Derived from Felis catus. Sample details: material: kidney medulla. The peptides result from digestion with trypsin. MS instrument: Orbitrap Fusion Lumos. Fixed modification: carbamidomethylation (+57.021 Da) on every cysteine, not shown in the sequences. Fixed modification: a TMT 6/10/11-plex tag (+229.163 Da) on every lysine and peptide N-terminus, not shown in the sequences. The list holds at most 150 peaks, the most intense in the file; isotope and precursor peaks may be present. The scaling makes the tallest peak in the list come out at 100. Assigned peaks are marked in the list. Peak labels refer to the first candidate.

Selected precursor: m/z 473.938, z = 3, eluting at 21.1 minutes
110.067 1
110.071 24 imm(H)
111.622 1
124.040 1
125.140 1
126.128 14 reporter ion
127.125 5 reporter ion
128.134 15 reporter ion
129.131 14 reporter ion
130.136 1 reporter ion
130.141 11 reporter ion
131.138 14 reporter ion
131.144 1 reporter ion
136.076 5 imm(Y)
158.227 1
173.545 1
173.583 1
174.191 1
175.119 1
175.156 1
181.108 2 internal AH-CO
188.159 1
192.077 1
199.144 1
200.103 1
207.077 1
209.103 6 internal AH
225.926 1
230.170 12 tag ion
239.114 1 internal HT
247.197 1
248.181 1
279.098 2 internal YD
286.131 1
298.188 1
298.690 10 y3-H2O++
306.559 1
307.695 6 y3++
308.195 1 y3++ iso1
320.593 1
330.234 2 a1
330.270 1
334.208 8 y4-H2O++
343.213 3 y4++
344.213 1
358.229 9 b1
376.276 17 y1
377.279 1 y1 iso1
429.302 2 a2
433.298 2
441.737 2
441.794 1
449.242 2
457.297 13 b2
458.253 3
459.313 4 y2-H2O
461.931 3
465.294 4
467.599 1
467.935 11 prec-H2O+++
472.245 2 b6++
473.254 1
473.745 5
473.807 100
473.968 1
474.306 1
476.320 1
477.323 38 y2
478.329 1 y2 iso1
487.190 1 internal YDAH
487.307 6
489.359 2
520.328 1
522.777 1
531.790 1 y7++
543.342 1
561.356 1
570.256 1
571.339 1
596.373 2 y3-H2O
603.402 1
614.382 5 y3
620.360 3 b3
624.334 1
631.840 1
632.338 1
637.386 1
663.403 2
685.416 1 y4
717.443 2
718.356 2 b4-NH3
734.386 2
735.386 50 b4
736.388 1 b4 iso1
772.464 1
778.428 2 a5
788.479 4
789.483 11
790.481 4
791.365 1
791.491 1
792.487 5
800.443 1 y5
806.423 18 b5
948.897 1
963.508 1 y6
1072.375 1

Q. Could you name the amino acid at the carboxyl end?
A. Lysine (K)

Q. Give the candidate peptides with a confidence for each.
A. QVYDAHTK, probability 0.99

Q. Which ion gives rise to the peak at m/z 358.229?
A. The m/z 358.229 peak is b1, meaning the first residue (Q), charge 1+.

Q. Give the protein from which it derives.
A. Caveolin-1 (CAV1, A0M8S7), residues 40 to 47.